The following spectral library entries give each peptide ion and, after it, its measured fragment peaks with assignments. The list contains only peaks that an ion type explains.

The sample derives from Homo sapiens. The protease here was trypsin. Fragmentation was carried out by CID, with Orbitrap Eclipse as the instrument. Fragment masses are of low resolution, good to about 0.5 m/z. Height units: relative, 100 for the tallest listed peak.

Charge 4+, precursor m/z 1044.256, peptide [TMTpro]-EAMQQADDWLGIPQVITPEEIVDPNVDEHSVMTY
(414.18 2) "y3"
(636.33 4) "b3"
(690.46 39) "b9++"
(747.03 40) "b10++"
(764.40 5) "b4"
(775.57 73) "b11++"
(832.06 59) "b12++"
(892.34 5) "b5"
(893.42 2) "b5 iso1"
(963.51 4) "b6"
(987.39 3) "y17++"
(1078.56 4) "b7"
(1094.63 4) "y19++"
(1193.52 13) "b8"
(1247.89 13) "y22-H2O++ or y22-NH3++"
(1256.84 100) "y22++"
(1291.49 5) "y11"
(1292.57 4) "y11 iso1"
(1341.92 35) "y24++"
(1379.71 3) "b9"
(1406.52 4) "y12"
(1407.60 4) "y12 iso1"
(1492.71 3) "b10"
(1549.69 3) "b11"
(1662.78 20) "b12"
(1663.78 18) "b12 iso1"
Est. probability: 99%

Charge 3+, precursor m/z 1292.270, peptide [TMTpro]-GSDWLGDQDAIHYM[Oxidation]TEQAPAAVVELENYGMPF
(1006.20 6) "b15++"
(1070.77 15) "b16++"
(1099.52 8) "y9"
(1100.49 5) "y9 iso1"
(1134.84 32) "b17++"
(1170.37 100) "b18++"
(1339.45 44) "b22++"
(1389.01 26) "b23++"
(1510.16 19) "b25++"
(1536.79 22) "y14"
(1537.75 21) "y14 iso1"
(1574.61 21) "b26++"
(1607.85 6) "y15"
(1608.79 7) "y15 iso1"
(1713.26 27) "b28++"
(1714.04 36) "y30++"
Est. probability: 99%

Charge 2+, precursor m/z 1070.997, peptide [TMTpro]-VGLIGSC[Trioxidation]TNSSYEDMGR
(404.31 42) "b1"
(405.33 5) "b1 iso1"
(461.24 11) "b2 or y4-NH3"
(478.20 16) "y4"
(546.34 6) "a3"
(574.37 55) "b3"
(575.39 12) "b3 iso1"
(607.27 19) "y5"
(608.36 7) "y5 iso1"
(659.43 5) "a4"
(687.48 100) "b4"
(688.53 41) "b4 iso1"
(744.45 8) "b5"
(770.34 22) "y6"
(771.35 13) "y6 iso1"
(831.56 24) "b6"
(857.36 30) "y7"
(944.35 19) "y8"
(945.43 14) "y8 iso1"
(982.53 17) "b7"
(1040.38 11) "y9-H2O"
(1041.46 12) "y9-NH3"
(1042.51 5) "y9-NH3 iso1"
(1058.42 14) "y9"
(1059.46 9) "y9 iso1"
(1083.62 5) "b8"
(1159.56 12) "y10"
(1160.44 9) "y10 iso1"
(1197.64 6) "b9"
(1198.65 5) "b9 iso1"
(1284.67 22) "b10"
(1285.66 17) "b10 iso1"
(1310.47 12) "y11"
(1353.69 6) "b11-H2O"
(1436.53 10) "y13-H2O"
(1454.54 85) "y13"
(1455.54 66) "y13 iso1"
(1516.69 11) "b12-H2O"
(1567.65 27) "y14"
(1568.63 26) "y14 iso1"
(1663.83 7) "b13"
(1664.85 5) "b13 iso1"
(1720.67 5) "y16-NH3"
(1721.77 6) "y16-NH3 iso1"
(1737.72 44) "y16"
(1909.83 6) "b15"
(1910.93 8) "b15 iso1"
Est. probability: 90%